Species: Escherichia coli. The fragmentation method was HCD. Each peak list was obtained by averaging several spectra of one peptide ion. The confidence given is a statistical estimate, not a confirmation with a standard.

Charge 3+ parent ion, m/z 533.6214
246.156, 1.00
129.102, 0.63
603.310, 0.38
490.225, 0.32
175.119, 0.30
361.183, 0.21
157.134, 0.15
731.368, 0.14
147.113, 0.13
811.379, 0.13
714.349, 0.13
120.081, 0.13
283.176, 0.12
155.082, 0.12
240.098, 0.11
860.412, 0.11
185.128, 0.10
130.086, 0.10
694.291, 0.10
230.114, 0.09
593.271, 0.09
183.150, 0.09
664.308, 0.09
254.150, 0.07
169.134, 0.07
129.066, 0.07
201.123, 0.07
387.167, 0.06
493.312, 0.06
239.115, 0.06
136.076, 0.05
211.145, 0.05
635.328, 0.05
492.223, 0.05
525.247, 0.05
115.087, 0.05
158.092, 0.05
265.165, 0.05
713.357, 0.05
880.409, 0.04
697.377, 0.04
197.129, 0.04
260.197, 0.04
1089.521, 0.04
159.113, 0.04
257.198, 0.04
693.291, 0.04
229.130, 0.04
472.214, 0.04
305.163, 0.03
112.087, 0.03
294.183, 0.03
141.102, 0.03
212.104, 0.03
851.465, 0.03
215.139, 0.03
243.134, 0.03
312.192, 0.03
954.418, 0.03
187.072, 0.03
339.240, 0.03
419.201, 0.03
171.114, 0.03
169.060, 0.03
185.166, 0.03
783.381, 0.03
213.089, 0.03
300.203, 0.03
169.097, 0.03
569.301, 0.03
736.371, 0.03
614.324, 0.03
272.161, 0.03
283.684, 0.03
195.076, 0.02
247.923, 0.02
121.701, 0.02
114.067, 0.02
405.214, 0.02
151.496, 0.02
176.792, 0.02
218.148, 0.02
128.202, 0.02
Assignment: [+43.0058]-KKPLTQEQLEDAR
Probability correct: 50%
Could also be: KK[+43.0058]PLTQEQLEDAR (prob. 45%)
The fragments leave the site open.
Annotation, assuming the first: 175.119 (y1), 246.156 (y2), 361.183 (y3), 490.225 (y4), 603.310 (y5), 731.368 (y6), 860.412 (y7), 1089.521 (y9), 300.203 (b2), 158.092 (y1-NH3), 229.130 (y2-NH3), 472.214 (y4-H2O), 713.357 (y6-H2O), 714.349 (y6-NH3), 283.176 (b2-NH3), 493.312 (b4-NH3), 851.465 (b7-NH3), 183.150 (int(PL-CO)), 187.072 (int(DA)), 197.129 (int(LT-H2O)), 211.145 (int(PL)), 212.104 (int(TQ-H2O)), 215.139 (int(LT)), 230.114 (int(TQ)), 243.134 (int(LE)), 294.183 (int(PLT-H2O)), 312.192 (int(PLT)), 339.240 (int(KPL)), 569.301 (int(PLTQE)), 112.087 (immonium R-NH3)